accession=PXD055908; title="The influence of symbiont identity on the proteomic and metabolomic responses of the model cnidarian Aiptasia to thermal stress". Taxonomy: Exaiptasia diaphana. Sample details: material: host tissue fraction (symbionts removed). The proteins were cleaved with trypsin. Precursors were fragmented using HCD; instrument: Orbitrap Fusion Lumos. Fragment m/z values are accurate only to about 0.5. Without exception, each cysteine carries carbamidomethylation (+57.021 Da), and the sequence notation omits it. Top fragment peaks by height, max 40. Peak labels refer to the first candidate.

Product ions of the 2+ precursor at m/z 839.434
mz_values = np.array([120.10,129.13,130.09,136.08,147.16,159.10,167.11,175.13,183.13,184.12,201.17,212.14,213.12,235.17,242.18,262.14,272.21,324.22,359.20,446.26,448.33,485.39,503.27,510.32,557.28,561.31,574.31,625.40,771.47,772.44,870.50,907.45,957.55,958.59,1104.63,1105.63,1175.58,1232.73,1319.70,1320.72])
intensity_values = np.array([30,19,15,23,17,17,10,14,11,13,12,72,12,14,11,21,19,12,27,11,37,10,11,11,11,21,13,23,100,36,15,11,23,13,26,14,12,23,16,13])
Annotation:
147.16 y1+ +K
262.14 y2+ +D
448.33 y3+ +W
561.31 y4+ +L
771.47 y6+ +PL
870.50 y7+ +V
957.55 y8+ +S
1104.63 y9+ +F
1175.58 y10+ +A
1232.73 y11+ +G
1319.70 y12+ +S
212.14 b2+ +PN
359.20 b3+ +F
446.26 b4+ +S
503.27 b5+ +G
574.31 b6+ +A
907.45 b9+ +FSV
129.13 y1-H2O+
485.39 b5-H2O+
557.28 b6-NH3+
184.12 a2+
120.10 imm(F)
159.10 imm(W)
772.44 y6+ iso1
958.59 y8+ iso1
1105.63 y9+ iso1
1320.72 y12+ iso1
Candidate: PNFSGAFSVPLLWDK
Confidence in the match: almost certain, 99%
Modified residues: none | Molecular formula: C81H116N18O21 | Explained intensity: 77% | Peptide ends: one end was not made by the enzyme | Residues whose order the peaks leave open: P1-N2, P10-L11